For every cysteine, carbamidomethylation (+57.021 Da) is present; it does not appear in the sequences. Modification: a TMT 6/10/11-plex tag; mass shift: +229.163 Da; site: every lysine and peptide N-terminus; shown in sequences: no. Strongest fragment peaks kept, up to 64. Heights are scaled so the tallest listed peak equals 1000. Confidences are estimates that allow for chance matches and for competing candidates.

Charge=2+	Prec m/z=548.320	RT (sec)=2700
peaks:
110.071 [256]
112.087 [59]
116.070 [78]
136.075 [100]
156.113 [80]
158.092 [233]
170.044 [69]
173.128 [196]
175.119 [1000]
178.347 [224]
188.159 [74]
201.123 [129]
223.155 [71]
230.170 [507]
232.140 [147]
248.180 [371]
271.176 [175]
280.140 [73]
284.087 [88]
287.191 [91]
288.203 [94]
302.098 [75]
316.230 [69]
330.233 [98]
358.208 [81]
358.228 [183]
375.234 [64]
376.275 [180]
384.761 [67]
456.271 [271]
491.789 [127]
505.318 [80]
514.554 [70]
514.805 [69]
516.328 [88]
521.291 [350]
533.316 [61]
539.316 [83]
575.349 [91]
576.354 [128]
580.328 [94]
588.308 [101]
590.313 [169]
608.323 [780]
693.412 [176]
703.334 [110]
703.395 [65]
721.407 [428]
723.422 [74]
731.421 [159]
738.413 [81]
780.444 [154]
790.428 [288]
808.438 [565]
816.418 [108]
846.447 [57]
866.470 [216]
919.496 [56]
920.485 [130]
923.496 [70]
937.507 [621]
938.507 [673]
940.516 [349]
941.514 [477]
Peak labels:
  175.119 y1 +R
  288.203 y2 +I
  375.234 y3 +S
  575.349 y5 +SL
  738.413 y6 +Y
  287.191 b1 +G
  358.228 b2 +A
  521.291 b3 +Y
  608.323 b4 +S
  721.407 b5 +L
  808.438 b6 +S
  158.092 y1-NH3
  271.176 y2-NH3
  358.208 y3-NH3
  590.313 b4-H2O
  703.395 b5-H2O
  790.428 b6-H2O
  330.233 a2
  580.328 a4
  693.412 a5
  780.444 a6
  539.316 p-H2O^2
  173.128 SL-CO internal
  201.123 SL internal
  112.087 imm(R-NH3)
  136.075 imm(Y)
  230.170 whole tag
Likeliest peptide: GAYSLSIR
Estimated probability: 99%
Calculated monoisotopic mass: 1094.6287 Da | Cleavages seen: 7 of 7 | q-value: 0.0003 | Neutral mass: 1094.625 Da | Residues the ladder does not order: none

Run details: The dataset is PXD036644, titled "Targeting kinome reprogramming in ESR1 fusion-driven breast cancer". The study covers Homo sapiens and Mus musculus. Conditions of this sample: material: patient-derived xenograft tumor; clinical group: ER-positive breast cancer; fraction: 05. The digest was prepared with trypsin. Which instrument and fragmentation? LTQ Orbitrap and HCD.